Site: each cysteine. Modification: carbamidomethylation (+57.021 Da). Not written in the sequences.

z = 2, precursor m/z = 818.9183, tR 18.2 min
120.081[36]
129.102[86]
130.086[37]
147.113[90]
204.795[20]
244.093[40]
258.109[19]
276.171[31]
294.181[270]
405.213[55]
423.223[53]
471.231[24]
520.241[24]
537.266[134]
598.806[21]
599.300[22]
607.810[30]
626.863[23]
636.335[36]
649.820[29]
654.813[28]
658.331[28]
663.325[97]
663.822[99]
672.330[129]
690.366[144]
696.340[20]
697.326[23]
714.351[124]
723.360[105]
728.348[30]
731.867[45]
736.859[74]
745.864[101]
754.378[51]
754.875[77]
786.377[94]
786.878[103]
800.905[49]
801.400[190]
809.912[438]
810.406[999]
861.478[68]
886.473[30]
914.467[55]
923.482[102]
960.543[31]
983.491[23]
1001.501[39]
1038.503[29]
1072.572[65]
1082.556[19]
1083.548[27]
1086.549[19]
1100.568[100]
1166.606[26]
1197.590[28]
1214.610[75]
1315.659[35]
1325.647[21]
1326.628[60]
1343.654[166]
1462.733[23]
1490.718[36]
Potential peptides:
#1 QEGRKDSLSVNEFK - 99%
PTMs: none
Theoretical neutral mass: 1635.8216 Da
Intensity explained: 83%
Bonds covered: 10 of 13
Organism: Homo sapiens
Residues the ladder does not order: Q1-E2, G3-R4, S7-L8
Explained peaks: y1 147.113, y2 294.181, y3 423.223, y4 537.266, y5 636.335, y6 723.360, y8 923.482, y9 1038.503, y10 1166.606, y12^2 690.366, b2 258.109, b4 471.231, b6 714.351, b8 914.467, b9 1001.501, b10 1100.568, b11 1214.610, b11^2 607.810, b12 1343.654, b12^2 672.330, b13 1490.718, b13^2 745.864, y1-H2O 129.102, y1-NH3 130.086, y2-H2O 276.171, y3-H2O 405.213, y4-NH3 520.241, b6-H2O 696.340, b6-NH3 697.326, b9-H2O 983.491, b10-H2O 1082.556, b10-NH3 1083.548, b11-NH3 1197.590, b11-H2O^2 598.806, b11-NH3^2 599.300, b12-H2O 1325.647, b12-NH3 1326.628, b12-H2O^2 663.325, b12-NH3^2 663.822, b13-H2O^2 736.859, a8 886.473, a10 1072.572, a12 1315.659, a13 1462.733, precursor-H2O^2 809.912, precursor-NH3^2 810.406, int NE 244.093, Imm-F 120.081

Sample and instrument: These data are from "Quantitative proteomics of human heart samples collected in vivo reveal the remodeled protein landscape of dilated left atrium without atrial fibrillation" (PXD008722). Organism: Homo sapiens. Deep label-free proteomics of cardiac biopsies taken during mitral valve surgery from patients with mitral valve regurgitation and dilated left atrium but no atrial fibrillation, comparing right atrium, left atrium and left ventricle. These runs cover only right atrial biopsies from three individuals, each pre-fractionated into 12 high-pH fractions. The sample: material: right atrium biopsy; clinical group: mitral valve regurgitation; fraction: 8. Enzyme used for proteolysis: trypsin. The peptide ions were fragmented by HCD; the mass spectrometer was Q Exactive.